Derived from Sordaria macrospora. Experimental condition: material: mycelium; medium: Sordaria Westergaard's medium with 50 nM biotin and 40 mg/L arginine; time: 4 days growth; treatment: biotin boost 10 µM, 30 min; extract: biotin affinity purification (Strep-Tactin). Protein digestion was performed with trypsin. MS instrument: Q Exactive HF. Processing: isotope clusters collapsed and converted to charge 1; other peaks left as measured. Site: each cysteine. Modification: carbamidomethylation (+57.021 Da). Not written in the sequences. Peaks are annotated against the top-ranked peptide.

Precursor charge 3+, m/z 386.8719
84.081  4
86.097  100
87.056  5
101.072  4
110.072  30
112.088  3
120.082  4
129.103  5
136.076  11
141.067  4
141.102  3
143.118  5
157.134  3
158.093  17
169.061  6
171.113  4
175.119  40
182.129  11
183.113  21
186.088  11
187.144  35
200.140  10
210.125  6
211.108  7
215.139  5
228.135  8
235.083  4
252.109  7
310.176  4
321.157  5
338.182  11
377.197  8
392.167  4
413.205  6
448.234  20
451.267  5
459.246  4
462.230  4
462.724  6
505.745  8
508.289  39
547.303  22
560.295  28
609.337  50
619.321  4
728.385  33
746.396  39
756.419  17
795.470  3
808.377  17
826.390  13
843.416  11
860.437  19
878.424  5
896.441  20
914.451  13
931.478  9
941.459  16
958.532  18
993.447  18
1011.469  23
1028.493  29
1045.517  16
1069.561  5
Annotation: 175.119 = y1 +R, 338.182 = y2 +Y, 451.267 = y3 +L, 508.289 = y4 +G, 609.337 = y5 +T, 746.396 = y6 +H, 860.437 = y7 +N, 931.478 = y8 +A, 1045.517 = y9 +N, 228.135 = b2 +LN, 158.093 = y1-NH3, 321.157 = y2-NH3, 728.385 = y6-H2O, 843.416 = y7-NH3, 914.451 = y8-NH3, 1028.493 = y9-NH3, 210.125 = b2-H2O, 211.108 = b2-NH3, 200.140 = a2, 143.118 = int. GL-CO, 171.113 = int. GL, 186.088 = int. NA, 252.109 = int. NH, 86.097 = immonium L/I, 87.056 = immonium N, 110.072 = immonium H, 112.088 = immonium R-NH3, 136.076 = immonium Y
Leading candidate: LNANHTGLYR (confident, 99%)
Modifications: none; Elemental formula: C50H79N17O15; Monoisotopic mass: 1157.5942 Da